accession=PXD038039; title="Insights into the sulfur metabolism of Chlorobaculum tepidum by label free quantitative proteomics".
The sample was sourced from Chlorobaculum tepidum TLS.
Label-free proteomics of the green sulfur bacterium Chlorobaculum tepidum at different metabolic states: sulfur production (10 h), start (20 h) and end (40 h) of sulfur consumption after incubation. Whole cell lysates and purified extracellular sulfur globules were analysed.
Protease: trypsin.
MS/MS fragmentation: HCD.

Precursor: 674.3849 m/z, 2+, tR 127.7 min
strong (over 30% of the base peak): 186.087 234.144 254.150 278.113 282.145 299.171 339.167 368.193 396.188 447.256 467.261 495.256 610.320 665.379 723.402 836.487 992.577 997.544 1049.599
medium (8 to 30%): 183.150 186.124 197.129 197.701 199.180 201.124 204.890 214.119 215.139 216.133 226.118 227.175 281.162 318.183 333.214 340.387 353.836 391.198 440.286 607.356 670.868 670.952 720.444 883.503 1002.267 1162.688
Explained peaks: b(2) (186.087), internal NV-CO (186.124), internal LL-CO (199.180), internal NV (214.119), y(2)-H2O (216.133), internal LL (227.175), y(2) (234.144), internal YN (278.113), b(3)-H2O (281.162), b(3)-NH3 (282.145), b(3) (299.171), y(3) (333.214), b(4)-NH3 (339.167), internal LYN (391.198), b(5)-NH3 (396.188), y(4) (447.256), b(6)-NH3 (495.256), b(7)-H2O (607.356), y(5) (610.320), precursor-H2O(2+) (665.379), b(8)-H2O (720.444), y(6) (723.402), y(7) (836.487), b(9)-H2O (883.503), y(9) (992.577), b(10)-H2O (997.544), y(10) (1049.599), y(11) (1162.688)
Possible peptides:
  QGIGGVLLYNVSK	0.99
Precursor mass error: -0.4 ppm | Intensity explained: 77% | Bond coverage: 9 of 12 | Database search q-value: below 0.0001 | Source protein: Oxidoreductase, short-chain dehydrogenase/reductase family (CT1774, Q8KBL2) | Protein positions: 568-580 | Protein's organism: Chlorobaculum tepidum | Precursor neutral mass: 1346.755 Da